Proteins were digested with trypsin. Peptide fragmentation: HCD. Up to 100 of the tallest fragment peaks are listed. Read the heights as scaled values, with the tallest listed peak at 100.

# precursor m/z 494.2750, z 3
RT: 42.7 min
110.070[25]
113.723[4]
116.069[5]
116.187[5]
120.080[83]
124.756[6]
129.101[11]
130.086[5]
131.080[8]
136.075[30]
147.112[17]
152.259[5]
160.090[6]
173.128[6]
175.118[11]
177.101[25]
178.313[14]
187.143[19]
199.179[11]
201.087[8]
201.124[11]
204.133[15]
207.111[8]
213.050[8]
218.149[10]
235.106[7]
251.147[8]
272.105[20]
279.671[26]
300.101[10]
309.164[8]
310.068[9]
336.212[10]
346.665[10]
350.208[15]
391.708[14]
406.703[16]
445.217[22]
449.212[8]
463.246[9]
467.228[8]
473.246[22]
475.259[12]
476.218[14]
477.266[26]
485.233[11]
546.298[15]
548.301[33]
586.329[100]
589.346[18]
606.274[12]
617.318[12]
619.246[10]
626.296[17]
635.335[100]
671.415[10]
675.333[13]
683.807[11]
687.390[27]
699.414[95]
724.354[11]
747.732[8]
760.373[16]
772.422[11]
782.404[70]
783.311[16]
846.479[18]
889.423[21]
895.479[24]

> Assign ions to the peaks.
y2-17(2+) 116.069 | imm. F 120.080 | y1-18 129.101 | y1-17 130.086 | y1 147.112 | internal FS-28 207.111 | internal FS 235.106 | y6-18(2+) 309.164 | b6(2+) 350.208 | y7(2+) 391.708 | b4 473.246 | y4 477.266 | y5 548.301 | b5 586.329 | y6-18 617.318 | y6 635.335 | a6 671.415 | b6 699.414 | y7 782.404 | b7 846.479 | y8 895.479

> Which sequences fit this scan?
#1 SRQTLLFSATQTK - 0.99

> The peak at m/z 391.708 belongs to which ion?
The signal at m/z 391.708 corresponds to y7(2+), namely the last 7 residues (FSATQTK), charge 2+.